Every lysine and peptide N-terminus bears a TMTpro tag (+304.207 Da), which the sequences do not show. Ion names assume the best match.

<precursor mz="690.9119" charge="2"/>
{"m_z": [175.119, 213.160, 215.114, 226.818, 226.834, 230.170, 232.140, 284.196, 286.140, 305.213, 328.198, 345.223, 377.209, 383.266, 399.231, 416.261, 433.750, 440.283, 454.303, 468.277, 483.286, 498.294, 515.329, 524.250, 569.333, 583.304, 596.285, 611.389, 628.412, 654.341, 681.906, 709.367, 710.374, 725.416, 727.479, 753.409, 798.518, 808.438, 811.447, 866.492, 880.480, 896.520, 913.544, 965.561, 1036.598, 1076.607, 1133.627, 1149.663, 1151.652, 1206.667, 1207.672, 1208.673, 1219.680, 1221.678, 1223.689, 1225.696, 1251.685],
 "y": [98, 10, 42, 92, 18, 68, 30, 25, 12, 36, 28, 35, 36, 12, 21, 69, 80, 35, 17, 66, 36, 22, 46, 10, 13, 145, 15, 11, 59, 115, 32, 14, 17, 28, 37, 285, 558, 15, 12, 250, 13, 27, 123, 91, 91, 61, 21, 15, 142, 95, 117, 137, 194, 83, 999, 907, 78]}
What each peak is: y1 175.12; int(VL) 213.16; y2-NH3 215.11; y2 232.14; int(AVL) 284.20; int(DAV) 286.14; whole tag 305.21; y3-NH3 328.20; y3 345.22; int(AVLV) 383.27; y4-NH3 399.23; y4 416.26; a1 440.28; b1 468.28; y5 515.33; b2 583.30; y6-NH3 611.39; y6 628.41; b3 654.34; parent-H2O²⁺ 681.91; a4 725.42; y7 727.48; b4 753.41; y8 798.52; b5 866.49; y9-NH3 896.52; y9 913.54; b6 965.56; b7 1036.60
Proposed sequence: YDAVLVAIGR
Conf.: confident
Modified residues: only the fixed ones | Calculated mass: 1379.8097 Da | Error: -0.4 ppm | Intensity explained: 42% | Precursor neutral mass: 1379.809 Da | Order taken from the database: none

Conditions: Digestion of the proteins employed trypsin. Instrument of acquisition: Orbitrap Fusion Lumos.